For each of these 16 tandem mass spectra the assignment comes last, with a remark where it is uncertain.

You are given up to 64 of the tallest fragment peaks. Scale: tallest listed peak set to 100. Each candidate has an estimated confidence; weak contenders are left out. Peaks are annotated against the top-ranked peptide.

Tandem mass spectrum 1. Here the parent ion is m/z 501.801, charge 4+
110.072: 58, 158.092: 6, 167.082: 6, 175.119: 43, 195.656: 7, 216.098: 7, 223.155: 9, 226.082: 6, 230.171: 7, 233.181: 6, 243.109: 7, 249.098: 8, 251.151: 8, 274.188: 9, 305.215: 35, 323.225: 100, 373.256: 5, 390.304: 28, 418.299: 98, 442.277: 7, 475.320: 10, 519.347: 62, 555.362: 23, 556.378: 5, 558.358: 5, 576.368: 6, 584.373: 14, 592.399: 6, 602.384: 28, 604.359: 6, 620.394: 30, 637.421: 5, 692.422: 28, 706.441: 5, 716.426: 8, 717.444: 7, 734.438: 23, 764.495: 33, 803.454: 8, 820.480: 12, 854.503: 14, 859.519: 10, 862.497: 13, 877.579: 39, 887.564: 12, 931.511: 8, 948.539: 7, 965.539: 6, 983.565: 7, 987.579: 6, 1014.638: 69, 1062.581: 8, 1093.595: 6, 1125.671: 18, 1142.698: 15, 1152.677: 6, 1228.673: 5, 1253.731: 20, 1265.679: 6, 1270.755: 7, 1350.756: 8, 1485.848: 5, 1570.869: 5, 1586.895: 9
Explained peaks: -
Likeliest peptide: unassigned

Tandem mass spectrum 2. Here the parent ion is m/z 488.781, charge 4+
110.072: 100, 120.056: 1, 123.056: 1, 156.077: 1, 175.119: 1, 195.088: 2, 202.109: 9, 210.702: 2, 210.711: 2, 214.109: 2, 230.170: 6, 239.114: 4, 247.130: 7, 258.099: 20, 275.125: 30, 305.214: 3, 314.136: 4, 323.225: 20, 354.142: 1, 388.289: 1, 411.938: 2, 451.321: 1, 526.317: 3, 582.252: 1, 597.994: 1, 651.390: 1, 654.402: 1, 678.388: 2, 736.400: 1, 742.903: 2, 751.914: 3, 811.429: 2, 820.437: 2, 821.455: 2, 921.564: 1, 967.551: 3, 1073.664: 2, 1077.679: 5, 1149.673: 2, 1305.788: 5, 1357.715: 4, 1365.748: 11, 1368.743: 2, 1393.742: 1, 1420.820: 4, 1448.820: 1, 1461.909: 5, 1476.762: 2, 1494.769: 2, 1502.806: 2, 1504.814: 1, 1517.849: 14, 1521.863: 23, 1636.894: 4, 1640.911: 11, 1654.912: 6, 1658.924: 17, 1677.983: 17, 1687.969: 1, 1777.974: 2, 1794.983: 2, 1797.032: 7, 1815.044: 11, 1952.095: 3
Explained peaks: -
Likeliest peptide: no confident match

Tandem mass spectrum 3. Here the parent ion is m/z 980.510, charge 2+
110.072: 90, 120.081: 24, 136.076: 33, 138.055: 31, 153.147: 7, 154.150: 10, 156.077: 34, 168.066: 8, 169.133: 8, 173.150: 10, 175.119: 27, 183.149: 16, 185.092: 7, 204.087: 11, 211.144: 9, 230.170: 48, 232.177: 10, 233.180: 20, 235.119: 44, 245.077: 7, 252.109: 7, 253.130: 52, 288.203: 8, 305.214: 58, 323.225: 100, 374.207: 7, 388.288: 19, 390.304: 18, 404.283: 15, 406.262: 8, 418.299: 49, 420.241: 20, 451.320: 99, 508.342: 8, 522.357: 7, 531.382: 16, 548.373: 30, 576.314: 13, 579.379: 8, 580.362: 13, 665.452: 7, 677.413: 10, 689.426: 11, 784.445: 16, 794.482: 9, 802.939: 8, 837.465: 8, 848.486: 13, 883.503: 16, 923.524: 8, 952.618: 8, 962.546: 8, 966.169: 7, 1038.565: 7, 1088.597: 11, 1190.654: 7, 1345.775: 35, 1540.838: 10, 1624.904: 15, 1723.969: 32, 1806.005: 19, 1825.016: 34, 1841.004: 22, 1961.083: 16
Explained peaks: -
Likeliest peptide: unknown

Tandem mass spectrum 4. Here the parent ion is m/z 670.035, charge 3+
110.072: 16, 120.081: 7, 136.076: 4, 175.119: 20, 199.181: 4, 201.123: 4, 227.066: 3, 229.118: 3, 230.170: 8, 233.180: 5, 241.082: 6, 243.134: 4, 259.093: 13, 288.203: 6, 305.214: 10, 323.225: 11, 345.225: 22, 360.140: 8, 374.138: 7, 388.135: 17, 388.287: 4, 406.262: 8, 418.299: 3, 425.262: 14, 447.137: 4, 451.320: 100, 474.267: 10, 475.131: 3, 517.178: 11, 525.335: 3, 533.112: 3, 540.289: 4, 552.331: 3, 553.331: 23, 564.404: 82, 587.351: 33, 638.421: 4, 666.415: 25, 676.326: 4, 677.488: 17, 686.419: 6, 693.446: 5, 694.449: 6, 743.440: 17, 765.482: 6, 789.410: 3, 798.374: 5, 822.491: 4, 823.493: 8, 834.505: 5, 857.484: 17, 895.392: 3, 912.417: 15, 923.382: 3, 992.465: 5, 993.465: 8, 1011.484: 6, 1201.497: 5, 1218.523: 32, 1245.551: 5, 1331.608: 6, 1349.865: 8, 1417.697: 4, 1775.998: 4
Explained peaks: -
Likeliest peptide: none found

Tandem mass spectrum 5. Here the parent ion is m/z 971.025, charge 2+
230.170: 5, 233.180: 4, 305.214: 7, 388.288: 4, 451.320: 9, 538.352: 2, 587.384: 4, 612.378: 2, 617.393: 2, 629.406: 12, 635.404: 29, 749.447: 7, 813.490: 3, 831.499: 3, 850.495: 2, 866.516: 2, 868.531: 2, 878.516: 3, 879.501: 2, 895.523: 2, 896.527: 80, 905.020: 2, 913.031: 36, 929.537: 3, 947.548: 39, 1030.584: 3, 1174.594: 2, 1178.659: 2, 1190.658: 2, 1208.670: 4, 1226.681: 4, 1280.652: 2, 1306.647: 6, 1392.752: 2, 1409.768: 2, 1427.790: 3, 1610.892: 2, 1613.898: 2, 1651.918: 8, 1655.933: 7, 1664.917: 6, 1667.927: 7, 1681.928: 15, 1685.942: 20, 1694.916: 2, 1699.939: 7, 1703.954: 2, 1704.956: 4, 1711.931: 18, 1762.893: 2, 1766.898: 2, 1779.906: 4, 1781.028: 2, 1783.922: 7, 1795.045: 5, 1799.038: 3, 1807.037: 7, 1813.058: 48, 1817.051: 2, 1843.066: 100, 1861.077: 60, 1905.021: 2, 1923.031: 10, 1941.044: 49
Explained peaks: -
Likeliest peptide: none found

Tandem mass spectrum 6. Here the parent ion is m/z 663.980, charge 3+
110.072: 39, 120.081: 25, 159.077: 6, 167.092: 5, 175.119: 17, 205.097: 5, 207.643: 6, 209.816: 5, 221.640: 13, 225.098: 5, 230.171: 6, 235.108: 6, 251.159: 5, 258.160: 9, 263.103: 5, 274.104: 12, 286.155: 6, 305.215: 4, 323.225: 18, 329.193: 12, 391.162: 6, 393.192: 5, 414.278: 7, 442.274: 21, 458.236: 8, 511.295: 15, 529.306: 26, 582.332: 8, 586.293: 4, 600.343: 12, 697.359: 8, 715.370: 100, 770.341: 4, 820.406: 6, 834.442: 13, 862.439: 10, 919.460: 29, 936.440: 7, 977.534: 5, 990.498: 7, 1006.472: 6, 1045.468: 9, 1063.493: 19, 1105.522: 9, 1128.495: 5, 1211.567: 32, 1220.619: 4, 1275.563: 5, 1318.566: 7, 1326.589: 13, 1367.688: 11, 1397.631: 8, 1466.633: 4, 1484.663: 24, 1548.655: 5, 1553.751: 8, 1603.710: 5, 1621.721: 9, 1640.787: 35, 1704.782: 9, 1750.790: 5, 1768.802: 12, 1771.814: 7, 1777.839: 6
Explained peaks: -
Likeliest peptide: unknown

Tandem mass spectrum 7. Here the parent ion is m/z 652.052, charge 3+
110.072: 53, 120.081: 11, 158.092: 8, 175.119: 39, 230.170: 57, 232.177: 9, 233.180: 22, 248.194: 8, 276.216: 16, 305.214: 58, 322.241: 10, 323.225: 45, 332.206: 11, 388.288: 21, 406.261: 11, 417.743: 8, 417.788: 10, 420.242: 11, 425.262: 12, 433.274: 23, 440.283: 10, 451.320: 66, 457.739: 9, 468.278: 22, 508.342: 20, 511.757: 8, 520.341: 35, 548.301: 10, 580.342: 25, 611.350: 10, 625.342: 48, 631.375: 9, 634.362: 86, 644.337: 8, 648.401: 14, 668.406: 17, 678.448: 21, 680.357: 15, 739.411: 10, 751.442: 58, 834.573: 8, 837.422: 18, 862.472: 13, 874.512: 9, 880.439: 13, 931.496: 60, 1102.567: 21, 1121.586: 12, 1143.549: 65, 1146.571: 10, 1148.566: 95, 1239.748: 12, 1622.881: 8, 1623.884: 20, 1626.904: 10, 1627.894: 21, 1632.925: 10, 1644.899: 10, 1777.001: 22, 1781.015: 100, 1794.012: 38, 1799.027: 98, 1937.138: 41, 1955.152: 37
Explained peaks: -
Likeliest peptide: no reliable match

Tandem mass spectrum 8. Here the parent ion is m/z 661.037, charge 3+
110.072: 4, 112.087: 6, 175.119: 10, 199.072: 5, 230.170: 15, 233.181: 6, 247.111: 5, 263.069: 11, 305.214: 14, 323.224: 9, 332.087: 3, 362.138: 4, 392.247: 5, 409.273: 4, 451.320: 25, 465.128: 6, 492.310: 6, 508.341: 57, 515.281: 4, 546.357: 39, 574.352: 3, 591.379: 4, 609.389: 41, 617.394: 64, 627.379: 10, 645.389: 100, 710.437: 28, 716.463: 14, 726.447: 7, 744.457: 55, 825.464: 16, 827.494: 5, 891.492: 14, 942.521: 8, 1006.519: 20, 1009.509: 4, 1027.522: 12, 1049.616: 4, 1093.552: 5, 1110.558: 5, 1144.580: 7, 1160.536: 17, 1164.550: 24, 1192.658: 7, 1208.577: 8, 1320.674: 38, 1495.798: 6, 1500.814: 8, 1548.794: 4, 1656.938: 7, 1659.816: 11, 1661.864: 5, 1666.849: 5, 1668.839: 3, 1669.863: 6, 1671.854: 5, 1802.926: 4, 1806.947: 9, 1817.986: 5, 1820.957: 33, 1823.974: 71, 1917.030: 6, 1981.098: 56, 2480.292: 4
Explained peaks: 451.320 (y1), 1049.616 (y7), 515.281 (b6++), 1981.098 (p), 112.087 (immonium R-NH3), 305.214 (cleaved tag)
Likeliest peptide: (tmtpro)-NNENRPVSVESK(tmtpro)
Confidence in the match: unlikely

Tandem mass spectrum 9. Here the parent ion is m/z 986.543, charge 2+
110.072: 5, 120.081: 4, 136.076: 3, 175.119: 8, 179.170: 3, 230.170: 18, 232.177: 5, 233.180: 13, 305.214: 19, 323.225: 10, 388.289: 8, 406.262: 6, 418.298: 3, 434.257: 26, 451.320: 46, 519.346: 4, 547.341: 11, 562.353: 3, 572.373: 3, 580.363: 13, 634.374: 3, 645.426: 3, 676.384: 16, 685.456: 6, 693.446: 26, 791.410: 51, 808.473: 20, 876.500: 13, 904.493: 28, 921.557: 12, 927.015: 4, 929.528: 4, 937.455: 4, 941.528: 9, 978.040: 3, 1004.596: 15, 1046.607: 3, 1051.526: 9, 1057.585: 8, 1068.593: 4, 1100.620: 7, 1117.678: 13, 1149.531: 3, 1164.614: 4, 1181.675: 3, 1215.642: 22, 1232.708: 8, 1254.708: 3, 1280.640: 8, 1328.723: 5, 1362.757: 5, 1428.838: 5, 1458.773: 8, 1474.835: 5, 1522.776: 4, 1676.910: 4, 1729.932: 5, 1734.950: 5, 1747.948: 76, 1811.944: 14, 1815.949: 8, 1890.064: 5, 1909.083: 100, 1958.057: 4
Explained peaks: -
Likeliest peptide: none found

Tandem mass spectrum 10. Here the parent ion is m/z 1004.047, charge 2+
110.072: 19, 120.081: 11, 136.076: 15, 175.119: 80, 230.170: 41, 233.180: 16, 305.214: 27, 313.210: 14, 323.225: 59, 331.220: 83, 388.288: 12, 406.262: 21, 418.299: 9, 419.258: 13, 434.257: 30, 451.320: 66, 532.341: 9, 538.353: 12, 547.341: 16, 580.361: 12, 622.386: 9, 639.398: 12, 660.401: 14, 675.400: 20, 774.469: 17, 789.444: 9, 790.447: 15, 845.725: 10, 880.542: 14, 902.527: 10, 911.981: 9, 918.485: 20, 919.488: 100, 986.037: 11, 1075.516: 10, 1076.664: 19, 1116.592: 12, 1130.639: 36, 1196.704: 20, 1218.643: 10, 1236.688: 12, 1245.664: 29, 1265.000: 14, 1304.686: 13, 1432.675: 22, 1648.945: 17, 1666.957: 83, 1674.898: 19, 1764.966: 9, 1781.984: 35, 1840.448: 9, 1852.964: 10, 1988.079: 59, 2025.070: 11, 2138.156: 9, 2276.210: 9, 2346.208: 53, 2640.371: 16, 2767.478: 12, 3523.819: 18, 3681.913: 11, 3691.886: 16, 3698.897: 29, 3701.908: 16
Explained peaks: -
Likeliest peptide: unknown

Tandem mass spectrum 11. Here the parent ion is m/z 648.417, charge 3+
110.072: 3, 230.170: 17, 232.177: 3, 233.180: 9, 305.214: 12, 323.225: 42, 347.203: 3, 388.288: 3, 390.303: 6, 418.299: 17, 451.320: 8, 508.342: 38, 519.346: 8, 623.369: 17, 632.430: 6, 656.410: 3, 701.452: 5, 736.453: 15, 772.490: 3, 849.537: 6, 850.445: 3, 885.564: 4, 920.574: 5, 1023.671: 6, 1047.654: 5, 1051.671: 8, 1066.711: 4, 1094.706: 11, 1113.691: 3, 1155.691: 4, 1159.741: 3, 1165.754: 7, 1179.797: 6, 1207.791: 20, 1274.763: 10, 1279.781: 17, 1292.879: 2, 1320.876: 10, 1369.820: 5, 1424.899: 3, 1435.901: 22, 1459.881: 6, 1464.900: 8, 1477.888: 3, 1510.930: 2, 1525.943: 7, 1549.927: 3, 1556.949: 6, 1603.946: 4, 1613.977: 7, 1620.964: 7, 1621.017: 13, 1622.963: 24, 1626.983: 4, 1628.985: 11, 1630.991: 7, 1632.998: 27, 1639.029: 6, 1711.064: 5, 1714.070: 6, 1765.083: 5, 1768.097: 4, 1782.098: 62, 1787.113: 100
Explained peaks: 451.320 (y1), 656.410 (y6++), 1424.899 (y7), 1525.943 (y8), 418.299 (b1), 519.346 (b2), 632.430 (b3), 390.303 (a1), 305.214 (cleaved tag)
Likeliest peptide: (tmtpro)-ITLK(tmtpro)EAVEK(tmtpro)
Confidence in the match: possible

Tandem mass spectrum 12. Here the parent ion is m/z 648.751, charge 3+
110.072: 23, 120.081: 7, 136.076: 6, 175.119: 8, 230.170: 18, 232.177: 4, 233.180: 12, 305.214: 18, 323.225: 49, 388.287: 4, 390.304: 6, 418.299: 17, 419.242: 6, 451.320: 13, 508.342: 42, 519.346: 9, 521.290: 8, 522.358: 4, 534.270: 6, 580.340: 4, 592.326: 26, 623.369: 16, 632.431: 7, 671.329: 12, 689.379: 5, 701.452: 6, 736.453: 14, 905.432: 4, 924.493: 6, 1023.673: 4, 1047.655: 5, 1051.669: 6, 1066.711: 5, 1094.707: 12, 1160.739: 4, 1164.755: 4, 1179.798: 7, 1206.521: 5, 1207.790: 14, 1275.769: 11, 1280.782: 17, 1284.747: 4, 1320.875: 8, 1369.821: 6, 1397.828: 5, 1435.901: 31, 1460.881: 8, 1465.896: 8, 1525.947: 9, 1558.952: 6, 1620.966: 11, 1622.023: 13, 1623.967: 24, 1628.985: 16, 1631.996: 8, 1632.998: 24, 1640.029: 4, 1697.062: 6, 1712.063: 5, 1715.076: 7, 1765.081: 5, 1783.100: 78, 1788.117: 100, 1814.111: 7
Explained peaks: -
Likeliest peptide: no reliable match

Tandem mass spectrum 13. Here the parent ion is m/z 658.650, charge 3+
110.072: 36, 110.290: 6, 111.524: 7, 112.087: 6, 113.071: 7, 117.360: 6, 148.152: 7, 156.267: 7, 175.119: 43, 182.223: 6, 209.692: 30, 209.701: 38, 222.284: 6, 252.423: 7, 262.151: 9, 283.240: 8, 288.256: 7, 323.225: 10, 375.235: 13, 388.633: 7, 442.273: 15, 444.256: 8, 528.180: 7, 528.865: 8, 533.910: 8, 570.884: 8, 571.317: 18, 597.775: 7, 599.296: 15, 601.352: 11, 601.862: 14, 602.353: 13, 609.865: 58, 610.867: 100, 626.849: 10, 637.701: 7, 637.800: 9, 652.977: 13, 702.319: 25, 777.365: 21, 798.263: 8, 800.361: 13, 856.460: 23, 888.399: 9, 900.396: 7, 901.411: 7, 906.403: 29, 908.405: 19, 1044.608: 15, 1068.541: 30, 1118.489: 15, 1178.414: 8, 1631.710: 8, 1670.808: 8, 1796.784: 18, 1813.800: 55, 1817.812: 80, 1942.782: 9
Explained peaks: -
Likeliest peptide: no reliable match

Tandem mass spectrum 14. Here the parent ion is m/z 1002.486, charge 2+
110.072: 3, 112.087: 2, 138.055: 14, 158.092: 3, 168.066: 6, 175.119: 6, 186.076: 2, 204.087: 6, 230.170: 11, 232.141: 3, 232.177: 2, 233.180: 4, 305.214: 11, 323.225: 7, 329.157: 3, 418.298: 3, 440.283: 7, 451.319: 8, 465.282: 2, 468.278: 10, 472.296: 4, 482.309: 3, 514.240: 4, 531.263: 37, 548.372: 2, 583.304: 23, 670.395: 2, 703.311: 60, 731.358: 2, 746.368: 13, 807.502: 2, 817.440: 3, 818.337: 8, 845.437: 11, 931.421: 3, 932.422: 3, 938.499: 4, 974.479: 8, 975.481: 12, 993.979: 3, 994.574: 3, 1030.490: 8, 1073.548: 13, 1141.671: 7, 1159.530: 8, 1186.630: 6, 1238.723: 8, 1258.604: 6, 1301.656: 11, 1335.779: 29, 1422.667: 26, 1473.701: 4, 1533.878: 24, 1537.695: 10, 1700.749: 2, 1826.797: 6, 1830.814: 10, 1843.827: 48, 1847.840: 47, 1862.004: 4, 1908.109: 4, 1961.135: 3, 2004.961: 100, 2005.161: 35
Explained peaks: -
Likeliest peptide: unidentified

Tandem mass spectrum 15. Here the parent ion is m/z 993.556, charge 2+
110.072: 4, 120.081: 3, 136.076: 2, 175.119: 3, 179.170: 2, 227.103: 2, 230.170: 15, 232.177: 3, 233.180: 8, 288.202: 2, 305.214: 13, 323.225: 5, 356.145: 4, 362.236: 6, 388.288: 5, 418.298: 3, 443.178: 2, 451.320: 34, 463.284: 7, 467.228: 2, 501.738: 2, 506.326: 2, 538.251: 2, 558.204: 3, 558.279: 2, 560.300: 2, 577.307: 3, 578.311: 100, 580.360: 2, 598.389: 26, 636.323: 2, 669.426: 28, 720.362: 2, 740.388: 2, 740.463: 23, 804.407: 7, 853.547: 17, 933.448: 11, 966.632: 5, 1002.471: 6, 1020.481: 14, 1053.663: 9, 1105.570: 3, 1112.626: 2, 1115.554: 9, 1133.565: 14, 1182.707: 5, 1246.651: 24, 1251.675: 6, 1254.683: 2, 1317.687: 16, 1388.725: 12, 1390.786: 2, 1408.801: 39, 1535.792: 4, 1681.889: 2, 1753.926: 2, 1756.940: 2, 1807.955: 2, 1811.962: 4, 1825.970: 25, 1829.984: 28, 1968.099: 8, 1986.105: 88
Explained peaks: 451.320 (y1), 598.389 (y2), 669.426 (y3), 362.236 (b1), 1317.687 (b10), 1388.725 (b11), 1535.792 (b12), 1986.105 (p), 120.081 (immonium F), 305.214 (cleaved tag)
Likeliest peptide: (tmtpro)-GADPEETILSAFK(tmtpro)
Confidence in the match: unlikely

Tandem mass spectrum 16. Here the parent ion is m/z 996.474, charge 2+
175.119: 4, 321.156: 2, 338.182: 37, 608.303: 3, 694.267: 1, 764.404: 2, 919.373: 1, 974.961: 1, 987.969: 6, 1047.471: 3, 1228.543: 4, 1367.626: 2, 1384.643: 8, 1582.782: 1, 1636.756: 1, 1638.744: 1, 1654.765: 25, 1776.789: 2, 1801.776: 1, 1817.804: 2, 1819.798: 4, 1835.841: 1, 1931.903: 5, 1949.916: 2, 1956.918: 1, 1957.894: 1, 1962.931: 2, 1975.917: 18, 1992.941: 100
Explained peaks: 175.119 (y1), 338.182 (y2), 1228.543 (y12), 1384.643 (y13), 608.303 (b3), 764.404 (b4), 1654.765 (b14), 321.156 (y2-NH3), 1367.626 (y13-NH3), 1636.756 (b14-H2O), 987.969 (p-NH3++)
Likeliest peptide: (tmtpro)-GMDRPSSSASTASDYR
Confidence in the match: probable
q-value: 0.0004
Order taken from the database: G1-D3, P5-D14

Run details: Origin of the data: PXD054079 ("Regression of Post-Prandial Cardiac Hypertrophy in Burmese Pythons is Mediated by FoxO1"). Organism of origin: Python bivittatus. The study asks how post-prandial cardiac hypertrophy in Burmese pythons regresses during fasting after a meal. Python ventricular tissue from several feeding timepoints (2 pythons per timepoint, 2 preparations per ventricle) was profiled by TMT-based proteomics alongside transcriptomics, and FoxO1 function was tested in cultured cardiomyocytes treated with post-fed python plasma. Protein digestion was performed with trypsin. The peptides were measured on Q Exactive HF-X. Peaks come from MaxQuant's processed lists, in which most multiply charged fragments are given as 1+.